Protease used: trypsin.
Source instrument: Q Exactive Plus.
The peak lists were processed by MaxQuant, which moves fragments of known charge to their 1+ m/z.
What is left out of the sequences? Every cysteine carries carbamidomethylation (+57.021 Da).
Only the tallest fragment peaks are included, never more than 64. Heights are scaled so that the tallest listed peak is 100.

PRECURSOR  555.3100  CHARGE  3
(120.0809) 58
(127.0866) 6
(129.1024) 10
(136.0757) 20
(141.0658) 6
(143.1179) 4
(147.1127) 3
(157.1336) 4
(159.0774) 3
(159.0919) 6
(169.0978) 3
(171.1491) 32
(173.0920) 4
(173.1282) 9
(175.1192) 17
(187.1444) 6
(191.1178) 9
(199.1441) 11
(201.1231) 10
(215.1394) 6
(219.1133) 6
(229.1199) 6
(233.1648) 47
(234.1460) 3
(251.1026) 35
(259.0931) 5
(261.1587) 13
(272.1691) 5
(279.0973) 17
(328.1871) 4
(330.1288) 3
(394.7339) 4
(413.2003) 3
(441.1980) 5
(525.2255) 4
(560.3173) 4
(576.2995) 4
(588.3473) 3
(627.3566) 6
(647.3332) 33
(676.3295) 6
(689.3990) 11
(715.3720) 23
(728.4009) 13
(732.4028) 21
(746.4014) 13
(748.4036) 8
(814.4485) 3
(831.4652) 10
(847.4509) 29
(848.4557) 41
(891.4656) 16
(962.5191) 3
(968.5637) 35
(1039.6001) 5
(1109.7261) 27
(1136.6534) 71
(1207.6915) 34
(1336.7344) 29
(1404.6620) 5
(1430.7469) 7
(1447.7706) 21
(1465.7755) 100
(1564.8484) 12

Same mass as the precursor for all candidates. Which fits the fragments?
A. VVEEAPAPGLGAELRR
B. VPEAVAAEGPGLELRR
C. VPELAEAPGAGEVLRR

A
Match counts for b and y ions: 10 for A, 2 for B and 2 for C.

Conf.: near certain
What each peak is:
171.1491: a2
175.1192: y1
199.1441: b2
328.1871: b3
330.1288: int(EEA)
560.3173: y11-NH3^2
627.3566: y5-NH3
968.5637: y9
1039.6001: y10
1136.6534: y11
1207.6915: y12
1336.7344: y13
1447.7706: y14-H2O
1465.7755: y14
1564.8484: y15